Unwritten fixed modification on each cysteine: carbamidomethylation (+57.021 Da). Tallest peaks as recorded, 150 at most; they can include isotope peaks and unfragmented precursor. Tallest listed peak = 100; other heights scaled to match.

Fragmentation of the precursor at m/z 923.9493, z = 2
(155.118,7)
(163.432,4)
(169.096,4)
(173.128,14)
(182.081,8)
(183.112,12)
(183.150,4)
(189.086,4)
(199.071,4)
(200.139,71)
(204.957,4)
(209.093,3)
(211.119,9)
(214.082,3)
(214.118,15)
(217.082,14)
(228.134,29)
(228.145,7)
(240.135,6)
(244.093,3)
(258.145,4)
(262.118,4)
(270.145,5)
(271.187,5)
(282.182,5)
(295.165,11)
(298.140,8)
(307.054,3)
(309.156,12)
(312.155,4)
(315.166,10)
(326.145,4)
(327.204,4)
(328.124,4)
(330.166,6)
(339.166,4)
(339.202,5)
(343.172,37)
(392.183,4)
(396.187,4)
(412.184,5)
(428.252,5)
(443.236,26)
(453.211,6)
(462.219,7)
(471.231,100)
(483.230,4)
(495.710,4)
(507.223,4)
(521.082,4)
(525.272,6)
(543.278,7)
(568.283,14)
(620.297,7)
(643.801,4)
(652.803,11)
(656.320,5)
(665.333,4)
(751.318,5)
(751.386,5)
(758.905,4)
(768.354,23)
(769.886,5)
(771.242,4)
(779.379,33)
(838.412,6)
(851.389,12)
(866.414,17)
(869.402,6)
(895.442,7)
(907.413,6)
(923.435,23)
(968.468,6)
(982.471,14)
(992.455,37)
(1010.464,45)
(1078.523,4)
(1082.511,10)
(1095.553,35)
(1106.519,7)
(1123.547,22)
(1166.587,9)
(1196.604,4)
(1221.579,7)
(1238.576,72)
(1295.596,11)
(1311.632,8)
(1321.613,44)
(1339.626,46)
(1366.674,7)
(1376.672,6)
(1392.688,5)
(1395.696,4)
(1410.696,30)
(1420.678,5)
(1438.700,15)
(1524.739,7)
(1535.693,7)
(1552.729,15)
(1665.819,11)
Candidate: ARDQPPNSGSLDTVNLY [99%]
Modifications: none | Formula: C78H123N23O29 | Precursor mass error: -0.9 ppm | Cleavages seen: 15 of 16 | Protein: P-type domain-containing protein (aagr-2, Q21750) | Position in protein: 204-220 | Taxon: Caenorhabditis elegans | Measured neutral mass: 1845.884 Da
Fragment matches:
* 182.081 = y1
* 189.086 = int. DT-CO
* 199.071 = int. DT-H2O
* 200.139 = int. NL-CO
* 211.119 = b2-NH3
* 214.118 = int. VN
* 217.082 = int. DT
* 228.134 = int. NL
* 228.145 = b2
* 240.135 = int. GSL-H2O
* 244.093 = int. DQ
* 258.145 = int. GSL
* 295.165 = y2
* 309.156 = int. PPN
* 312.155 = int. LDT-H2O
* 315.166 = int. TVN
* 326.145 = b3-NH3
* 327.204 = int. VNL
* 330.166 = int. LDT
* 343.172 = b3
* 392.183 = y3-NH3
* 396.187 = int. PPNS
* 428.252 = int. TVNL
* 443.236 = a4
* 453.211 = b9-H2O++
* 462.219 = b9++
* 471.231 = b4
* 568.283 = b5
* 665.333 = b6
* 751.386 = a7
* 768.354 = b15-NH3++
* 779.379 = b7
* 838.412 = a8
* 866.414 = b8
* 982.471 = a10
* 992.455 = b10-H2O
* 1010.464 = b10
* 1095.553 = a11
* 1106.519 = b11-NH3
* 1123.547 = b11
* 1238.576 = b12
* 1311.632 = a13
* 1321.613 = b13-H2O
* 1339.626 = b13
* 1376.672 = y13
* 1410.696 = a14
* 1420.678 = b14-H2O
* 1438.700 = b14
* 1524.739 = a15
* 1552.729 = b15
* 1665.819 = b16

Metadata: The sample derives from Caenorhabditis elegans. Sample details: strain: syp-4::ha(ie29); gfp::cosa-1(meIs8); genotype: HA-tagged SYP-4, GFP-tagged COSA-1; material: meiotic nuclei from germline; time: young adult (48 hours after L1); medium: peptone-enriched nematode growth medium with E. coli OP50; treatment: bait: anti-HA antibody (SYP-4::HA); extract: anti-HA immunoprecipitation, in-gel digestion. The proteins underwent chymotrypsin digestion.